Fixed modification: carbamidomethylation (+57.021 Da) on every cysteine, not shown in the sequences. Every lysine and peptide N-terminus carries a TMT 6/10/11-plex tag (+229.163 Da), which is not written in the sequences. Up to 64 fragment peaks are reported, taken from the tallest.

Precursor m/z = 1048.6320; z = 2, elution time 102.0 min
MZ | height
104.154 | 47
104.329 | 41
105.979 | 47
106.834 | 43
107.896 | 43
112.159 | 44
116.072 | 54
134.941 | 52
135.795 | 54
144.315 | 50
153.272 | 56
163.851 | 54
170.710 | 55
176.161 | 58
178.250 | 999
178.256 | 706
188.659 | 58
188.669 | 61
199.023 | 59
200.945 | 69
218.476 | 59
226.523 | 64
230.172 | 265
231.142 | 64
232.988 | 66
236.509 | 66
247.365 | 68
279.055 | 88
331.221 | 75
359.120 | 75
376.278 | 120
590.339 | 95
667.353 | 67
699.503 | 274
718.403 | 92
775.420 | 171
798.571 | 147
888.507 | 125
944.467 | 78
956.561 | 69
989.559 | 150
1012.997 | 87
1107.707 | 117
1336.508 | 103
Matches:
1. TGTTQGLTPPDVPLLK [99%]
Chemical formula: C89[13C]8H164N20[15N]2O28
Calculated monoisotopic mass: 2095.2295 Da
Error: +9.5 ppm
Organism: Desulfitobacterium hafniense
Assigned peaks: 230.172 [tag ion]; 331.221 [b1]; 376.278 [y1]; 590.339 [b4]; 699.503 [y4]; 718.403 [b5]; 775.420 [b6]; 798.571 [y5]; 888.507 [b7]; 989.559 [b8]; 1107.707 [y8]

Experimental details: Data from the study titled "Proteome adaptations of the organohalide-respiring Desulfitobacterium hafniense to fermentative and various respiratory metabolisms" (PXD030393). The sample analysed here came from Desulfitobacterium hafniense DCB-2. Sample conditions: strain: DCB-2; material: cells; extract: OFF-Gel peptide fraction; fraction: 07. The proteins underwent trypsin digestion. Peptides were fragmented with HCD and the spectra were recorded on Orbitrap Fusion Lumos.